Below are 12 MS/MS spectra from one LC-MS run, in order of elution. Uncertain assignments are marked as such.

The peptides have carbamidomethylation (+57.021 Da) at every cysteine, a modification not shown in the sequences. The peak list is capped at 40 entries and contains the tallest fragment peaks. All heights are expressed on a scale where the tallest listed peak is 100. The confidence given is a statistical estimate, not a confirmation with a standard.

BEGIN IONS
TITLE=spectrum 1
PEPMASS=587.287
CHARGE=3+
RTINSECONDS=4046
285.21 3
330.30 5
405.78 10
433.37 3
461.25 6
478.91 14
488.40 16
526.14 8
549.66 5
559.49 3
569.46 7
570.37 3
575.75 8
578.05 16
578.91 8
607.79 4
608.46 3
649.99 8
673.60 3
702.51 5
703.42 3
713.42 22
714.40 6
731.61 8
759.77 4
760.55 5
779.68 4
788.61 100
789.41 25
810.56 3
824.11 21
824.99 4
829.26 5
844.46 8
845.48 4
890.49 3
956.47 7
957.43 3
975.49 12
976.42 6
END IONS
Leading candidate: LAGGYENVPTVDTHMR
P(correct): 90%
Molecular formula: C75H118N22O25S
Matched intensity: 45%
Bonds covered: 7 of 15
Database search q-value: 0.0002
Measured neutral mass: 1758.839 Da
Peak labels:
- y5 2+, 330.30
- y8 2+, 478.91
- y14 3+ or y4-H2O, 526.14
- y11 2+, 649.99
- y12 2+, 731.61
- y13 2+, 759.77
- y14 2+, 788.61
- y15 2+, 824.11
- y8, 956.47
- y8 isotope, 957.43

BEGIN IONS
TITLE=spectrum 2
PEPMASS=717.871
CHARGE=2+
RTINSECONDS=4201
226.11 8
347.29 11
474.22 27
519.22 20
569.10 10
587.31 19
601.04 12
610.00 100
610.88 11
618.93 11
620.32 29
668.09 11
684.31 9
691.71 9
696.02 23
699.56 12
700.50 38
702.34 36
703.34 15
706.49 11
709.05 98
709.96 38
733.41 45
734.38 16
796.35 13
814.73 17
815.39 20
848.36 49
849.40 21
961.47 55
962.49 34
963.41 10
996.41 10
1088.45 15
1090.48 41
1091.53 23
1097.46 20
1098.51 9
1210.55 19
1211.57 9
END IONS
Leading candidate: TDKELDLTGDLSK
P(correct): 99%
Molecular formula: C60H103N15O25
Matched intensity: 69%
Bonds covered: 8 of 12
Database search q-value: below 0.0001
Measured neutral mass: 1433.727 Da
Peak labels:
- y3, 347.29
- b4, 474.22
- y5, 519.22
- b5, 587.31
- y11 2+, 610.00
- y6, 620.32
- b6-H2O, 684.31
- b6, 702.34
- b6 isotope, 703.34
- prec-H2O 2+, 709.05
- y7, 733.41
- y7 isotope, 734.38
- b7, 815.39
- y8, 848.36
- y8 isotope, 849.40
- y9, 961.47
- y9 isotope, 962.49
- b10, 1088.45
- y10, 1090.48
- y10 isotope, 1091.53

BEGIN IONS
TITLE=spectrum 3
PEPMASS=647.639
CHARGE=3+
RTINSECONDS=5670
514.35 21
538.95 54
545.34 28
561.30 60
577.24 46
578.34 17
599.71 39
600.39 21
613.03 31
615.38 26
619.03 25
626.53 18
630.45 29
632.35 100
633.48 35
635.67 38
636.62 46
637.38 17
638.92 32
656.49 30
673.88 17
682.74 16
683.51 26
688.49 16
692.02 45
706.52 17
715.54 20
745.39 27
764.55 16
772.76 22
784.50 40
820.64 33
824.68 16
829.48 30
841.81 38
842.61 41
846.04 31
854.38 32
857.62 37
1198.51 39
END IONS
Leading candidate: SYEVHFGSDDVQPSVFK
P(correct): 90%
Molecular formula: C88H125N21O29
Matched intensity: 21%
Bonds covered: 5 of 16
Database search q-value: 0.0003
Protein: C-Jun-amino-terminal kinase-interacting protein 4 (A0A8W8LCX3)
Measured neutral mass: 1939.895 Da
Peak labels:
- y10 2+, 561.30
- y5, 577.24
- y5 isotope, 578.34
- b11 2+, 619.03
- b12-H2O 2+, 673.88
- b12 2+, 682.74
- y6-NH3, 688.49
- b6-H2O, 745.39
- b15 2+, 824.68
- y15 2+, 846.04

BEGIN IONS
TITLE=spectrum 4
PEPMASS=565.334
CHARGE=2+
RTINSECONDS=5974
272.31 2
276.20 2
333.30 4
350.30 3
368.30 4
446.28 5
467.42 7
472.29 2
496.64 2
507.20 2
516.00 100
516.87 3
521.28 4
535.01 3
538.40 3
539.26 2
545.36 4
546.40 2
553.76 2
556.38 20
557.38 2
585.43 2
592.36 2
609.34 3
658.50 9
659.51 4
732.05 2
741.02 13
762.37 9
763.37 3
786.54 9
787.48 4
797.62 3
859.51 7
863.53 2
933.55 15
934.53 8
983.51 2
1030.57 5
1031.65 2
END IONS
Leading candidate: VPFQLVLGEK
P(correct): 99%
Molecular formula: C54H88N12O14
Matched intensity: 73%
Bonds covered: 9 of 9
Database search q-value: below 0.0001
Measured neutral mass: 1128.653 Da
Peak labels:
- y2, 276.20
- y3, 333.30
- y4, 446.28
- y8 2+, 467.42
- b4, 472.29
- y9 2+, 516.00
- y5, 545.36
- prec-H2O 2+, 556.38
- b5, 585.43
- y6, 658.50
- y6 isotope, 659.51
- y7, 786.54
- y7 isotope, 787.48
- b7, 797.62
- y8, 933.55
- y8 isotope, 934.53
- b9, 983.51
- y9, 1030.57
- y9 isotope, 1031.65

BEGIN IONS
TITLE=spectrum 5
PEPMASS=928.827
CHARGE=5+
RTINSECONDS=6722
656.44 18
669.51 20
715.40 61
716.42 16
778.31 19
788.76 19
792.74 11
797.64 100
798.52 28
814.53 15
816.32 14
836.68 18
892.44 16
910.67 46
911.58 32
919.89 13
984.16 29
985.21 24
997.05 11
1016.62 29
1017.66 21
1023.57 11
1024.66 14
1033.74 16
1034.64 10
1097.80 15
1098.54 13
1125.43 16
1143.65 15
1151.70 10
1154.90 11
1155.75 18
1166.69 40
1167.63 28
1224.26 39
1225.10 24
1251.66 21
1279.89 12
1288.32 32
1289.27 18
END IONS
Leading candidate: EIFHNEGIHSTSIQPEFVQDPLEEGEENKTNCILECGPDK
P(correct): 60%
Measured neutral mass: 4639.099 Da
Peak labels:
- y20 3+, 778.31
- b14 2+, 797.64
- b16 2+, 910.67
- b17 2+ or y25 3+, 984.16
- y17 2+, 997.05
- y26 3+, 1016.62
- b18 2+, 1033.74
- b19 2+, 1097.80
- b20 2+, 1154.90
- y20 2+, 1166.69
- y21 2+, 1224.26
- y22 2+, 1288.32

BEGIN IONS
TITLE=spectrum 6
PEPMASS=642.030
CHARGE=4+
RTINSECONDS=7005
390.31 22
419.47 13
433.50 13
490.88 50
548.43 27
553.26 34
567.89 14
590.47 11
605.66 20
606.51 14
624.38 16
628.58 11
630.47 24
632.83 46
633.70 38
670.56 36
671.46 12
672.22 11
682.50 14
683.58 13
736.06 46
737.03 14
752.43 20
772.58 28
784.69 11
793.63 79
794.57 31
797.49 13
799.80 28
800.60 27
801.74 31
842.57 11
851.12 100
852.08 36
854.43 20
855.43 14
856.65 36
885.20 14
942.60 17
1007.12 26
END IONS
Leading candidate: YSKEEDLDDMEKDLGDEYGWK
P(correct): 99%
Molecular formula: C111H161N25O43S
Matched intensity: 66%
Bonds covered: 13 of 20
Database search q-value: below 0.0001
Measured neutral mass: 2564.091 Da
Peak labels:
- y3, 390.31
- b7 2+, 433.50
- b8 2+, 490.88
- b9 2+, 548.43
- y4, 553.26
- y14 3+, 567.89
- b15 3+, 590.47
- y11 2+, 670.56
- y5, 682.50
- y12 2+, 736.06
- b6, 752.43
- y19 3+, 772.58
- y13 2+, 793.63
- y6, 797.49
- b13 2+, 799.80
- y20 3+, 801.74
- y14 2+, 851.12
- y7, 854.43
- y7 isotope, 855.43
- b14 2+, 856.65
- b15 2+, 885.20
- b16 2+, 942.60
- b17 2+, 1007.12

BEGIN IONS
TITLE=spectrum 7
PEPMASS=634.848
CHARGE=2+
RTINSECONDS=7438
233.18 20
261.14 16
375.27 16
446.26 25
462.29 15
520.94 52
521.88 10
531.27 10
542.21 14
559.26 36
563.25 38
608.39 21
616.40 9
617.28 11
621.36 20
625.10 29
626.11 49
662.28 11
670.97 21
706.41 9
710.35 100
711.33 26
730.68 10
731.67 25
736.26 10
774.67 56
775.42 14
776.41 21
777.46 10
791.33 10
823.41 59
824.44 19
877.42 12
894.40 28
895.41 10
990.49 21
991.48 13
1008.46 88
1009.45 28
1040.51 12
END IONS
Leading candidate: FLNAIFTSLDK
P(correct): 99%
Molecular formula: C60H93N13O17
Matched intensity: 63%
Bonds covered: 5 of 10
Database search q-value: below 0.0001
Measured neutral mass: 1267.681 Da
Peak labels:
- a2, 233.18
- b2, 261.14
- y3 or b3, 375.27
- b4, 446.26
- y4, 462.29
- a5, 531.27
- b5-NH3, 542.21
- b5, 559.26
- y5, 563.25
- prec-H2O 2+, 626.11
- b6, 706.41
- y6, 710.35
- y6 isotope, 711.33
- y7, 823.41
- y7 isotope, 824.44
- b8-NH3 or y8-NH3, 877.42
- b8 or y8, 894.40
- b9-NH3 or y9-H2O, 990.49
- y9, 1008.46
- y9 isotope, 1009.45

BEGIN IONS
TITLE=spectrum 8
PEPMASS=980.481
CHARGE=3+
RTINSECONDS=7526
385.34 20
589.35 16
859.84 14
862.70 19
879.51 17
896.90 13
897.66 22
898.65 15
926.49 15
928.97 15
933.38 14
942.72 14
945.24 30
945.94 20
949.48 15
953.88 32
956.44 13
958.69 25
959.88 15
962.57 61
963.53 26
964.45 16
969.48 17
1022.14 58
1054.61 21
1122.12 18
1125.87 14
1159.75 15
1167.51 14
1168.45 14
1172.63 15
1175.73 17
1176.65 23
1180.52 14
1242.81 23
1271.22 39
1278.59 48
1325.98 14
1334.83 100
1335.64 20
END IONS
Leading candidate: AEVVGPGSSLPVSLSDNYGQM(+15.99)M(+15.99)VGFIPR
P(correct): 90%
Molecular formula: C128H203N33O42S2
Matched intensity: 45%
Bonds covered: 9 of 27
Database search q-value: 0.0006
Protein: Filamin-A (CGI_10009093, K1RA95)
Measured neutral mass: 2938.421 Da
Peak labels:
- y3, 385.34
- y5, 589.35
- b10-H2O, 879.51
- b10, 897.66
- b10 isotope, 898.65
- y18 2+, 1022.14
- y20 2+, 1122.12
- y10, 1167.51
- b13, 1180.52
- y23 2+, 1242.81
- y24 2+, 1271.22
- b25 2+, 1278.59
- b26-H2O 2+, 1325.98
- b26 2+, 1334.83

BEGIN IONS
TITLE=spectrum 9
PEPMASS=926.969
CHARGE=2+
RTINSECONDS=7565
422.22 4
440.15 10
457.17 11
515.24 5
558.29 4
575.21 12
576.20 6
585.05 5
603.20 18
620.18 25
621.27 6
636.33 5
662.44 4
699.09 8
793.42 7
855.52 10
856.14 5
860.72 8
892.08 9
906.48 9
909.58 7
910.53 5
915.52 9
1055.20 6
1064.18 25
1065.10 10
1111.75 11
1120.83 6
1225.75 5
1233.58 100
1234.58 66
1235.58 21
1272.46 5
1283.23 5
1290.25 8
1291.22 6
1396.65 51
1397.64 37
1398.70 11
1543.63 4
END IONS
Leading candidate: GGENVYPTEIEQLIYK
P(correct): 90%
Molecular formula: C84H129N19O28
Matched intensity: 61%
Bonds covered: 5 of 15
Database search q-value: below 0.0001
Measured neutral mass: 1851.923 Da
Peak labels:
- b5-NH3, 440.15
- b5, 457.17
- b6-NH3, 603.20
- b6, 620.18
- b6 isotope, 621.27
- y6, 793.42
- y7, 906.48
- y10, 1233.58
- y10 isotope, 1234.58
- y11, 1396.65
- y11 isotope, 1397.64
- b14, 1543.63

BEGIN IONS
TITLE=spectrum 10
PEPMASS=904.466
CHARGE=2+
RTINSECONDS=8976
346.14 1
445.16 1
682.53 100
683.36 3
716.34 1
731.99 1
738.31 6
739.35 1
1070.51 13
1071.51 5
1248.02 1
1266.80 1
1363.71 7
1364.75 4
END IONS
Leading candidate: DDDVPPVPLNWLNVSK
P(correct): 90%
Molecular formula: C82H126N20O26
Matched intensity: 95%
Bonds covered: 3 of 15
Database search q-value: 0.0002
Measured neutral mass: 1806.917 Da
Peak labels:
- b3, 346.14
- b4, 445.16
- y12 2+, 682.53
- b7, 738.31
- b7 isotope, 739.35
- y9, 1070.51
- y9 isotope, 1071.51
- y12, 1363.71
- y12 isotope, 1364.75

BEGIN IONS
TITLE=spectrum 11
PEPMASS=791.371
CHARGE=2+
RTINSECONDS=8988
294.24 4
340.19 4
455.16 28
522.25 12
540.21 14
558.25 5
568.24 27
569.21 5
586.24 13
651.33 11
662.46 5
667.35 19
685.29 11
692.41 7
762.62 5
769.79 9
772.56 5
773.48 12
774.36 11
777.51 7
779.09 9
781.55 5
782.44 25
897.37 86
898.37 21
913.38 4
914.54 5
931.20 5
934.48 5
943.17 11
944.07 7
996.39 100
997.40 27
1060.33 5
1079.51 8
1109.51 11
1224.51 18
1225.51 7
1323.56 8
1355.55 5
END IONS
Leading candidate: EEVDIVDMEDIFK
P(correct): 99%
Molecular formula: C69H108N14O26S
Matched intensity: 73%
Bonds covered: 8 of 12
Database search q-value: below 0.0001
Measured neutral mass: 1580.727 Da
Peak labels:
- y2, 294.24
- b3-H2O, 340.19
- b4-H2O, 455.16
- y4, 522.25
- a5, 558.25
- b5-H2O, 568.24
- b5, 586.24
- y5, 651.33
- y11 2+, 662.46
- b6-H2O, 667.35
- b6, 685.29
- y7, 897.37
- y7 isotope, 898.37
- b8-H2O, 913.38
- y8, 996.39
- y8 isotope, 997.40
- b9, 1060.33
- y9, 1109.51
- y10, 1224.51
- y10 isotope, 1225.51
- y11, 1323.56

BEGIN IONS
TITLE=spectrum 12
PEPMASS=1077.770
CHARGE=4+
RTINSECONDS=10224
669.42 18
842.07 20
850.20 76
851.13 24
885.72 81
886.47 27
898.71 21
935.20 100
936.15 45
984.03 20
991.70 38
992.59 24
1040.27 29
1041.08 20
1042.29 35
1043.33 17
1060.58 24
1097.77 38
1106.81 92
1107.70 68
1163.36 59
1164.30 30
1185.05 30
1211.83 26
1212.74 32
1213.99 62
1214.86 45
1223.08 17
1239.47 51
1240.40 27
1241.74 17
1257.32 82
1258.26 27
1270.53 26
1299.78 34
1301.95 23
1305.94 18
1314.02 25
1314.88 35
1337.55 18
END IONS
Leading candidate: DYQYVMDNLFMYVISTLETLVAEDYMIVYFHGATPR
P(correct): 90%
Molecular formula: C199H291N43O58S3
Matched intensity: 51%
Bonds covered: 10 of 35
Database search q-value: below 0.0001
Measured neutral mass: 4307.051 Da
Peak labels:
- b5, 669.42
- b13 2+, 842.07
- y14 2+, 850.20
- y15 2+, 885.72
- y16 2+, 935.20
- y17 2+, 991.70
- y18 2+, 1042.29
- y19 2+, 1106.81
- y20 2+, 1163.36
- b20-H2O 2+, 1211.83
- y21 2+ or y31 3+, 1213.99
- y22 2+, 1257.32
- b21 2+, 1270.53
- b22 2+, 1305.94
- y23 2+, 1314.02

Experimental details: The sample analysed here came from Magallana gigas. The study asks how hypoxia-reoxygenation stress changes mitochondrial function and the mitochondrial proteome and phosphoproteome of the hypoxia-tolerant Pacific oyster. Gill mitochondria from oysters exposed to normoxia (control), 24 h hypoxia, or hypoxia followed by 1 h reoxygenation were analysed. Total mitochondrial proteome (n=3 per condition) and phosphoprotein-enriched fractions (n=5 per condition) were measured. Sample conditions: material: gill mitochondria; extract: phosphoprotein-enriched mitochondrial proteins. Protease for the digest: trypsin. Method used for fragmentation: CID. MS2 resolution: low (0.5 m/z tolerance).